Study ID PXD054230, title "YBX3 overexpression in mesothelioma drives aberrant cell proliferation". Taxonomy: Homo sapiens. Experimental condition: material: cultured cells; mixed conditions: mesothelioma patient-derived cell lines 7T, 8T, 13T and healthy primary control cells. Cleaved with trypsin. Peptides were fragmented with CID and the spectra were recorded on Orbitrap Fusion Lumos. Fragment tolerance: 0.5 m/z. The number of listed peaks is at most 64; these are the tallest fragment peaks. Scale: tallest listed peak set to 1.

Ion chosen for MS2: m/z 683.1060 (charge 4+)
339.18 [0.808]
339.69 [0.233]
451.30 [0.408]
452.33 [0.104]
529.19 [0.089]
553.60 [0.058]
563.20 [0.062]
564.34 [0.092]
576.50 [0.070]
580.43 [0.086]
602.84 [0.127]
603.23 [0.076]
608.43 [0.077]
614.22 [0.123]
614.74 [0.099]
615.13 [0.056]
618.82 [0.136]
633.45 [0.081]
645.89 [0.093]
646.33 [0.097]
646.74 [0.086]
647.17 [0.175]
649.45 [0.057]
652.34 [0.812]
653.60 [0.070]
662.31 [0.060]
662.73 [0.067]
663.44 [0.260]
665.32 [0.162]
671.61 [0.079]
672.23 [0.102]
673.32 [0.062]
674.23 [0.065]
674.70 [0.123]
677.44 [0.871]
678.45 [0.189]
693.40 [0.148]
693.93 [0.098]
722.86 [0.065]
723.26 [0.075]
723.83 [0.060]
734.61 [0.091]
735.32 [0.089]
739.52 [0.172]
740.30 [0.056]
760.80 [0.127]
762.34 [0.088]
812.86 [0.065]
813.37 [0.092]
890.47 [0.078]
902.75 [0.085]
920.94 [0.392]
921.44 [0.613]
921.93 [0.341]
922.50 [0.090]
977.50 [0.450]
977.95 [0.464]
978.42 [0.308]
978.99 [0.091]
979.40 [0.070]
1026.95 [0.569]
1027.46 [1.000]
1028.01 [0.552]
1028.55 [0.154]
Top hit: [+304.2071]-FHMVDGNVSGEFTDLVPEK[+304.2071] (99%)
Modified residues: a TMTpro tag on the N-terminus and a TMTpro tag on K19 | Explained intensity: 38% | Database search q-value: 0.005 | Residues whose order the peaks leave open: F1-V8, F12-D14
Explained peaks:
451.30,y1 +K[+304.2071]
580.43,y2 +E
677.44,y3 +P
339.18,y3++
602.84,b8++
646.33,b9++ +S
674.70,b10++ +G
739.52,b11++ +E
920.94,b14++ +FTD
977.95,b15++ +L
1027.46,b16++ +V
813.37,b12++ or y12++
678.45,y3 isotope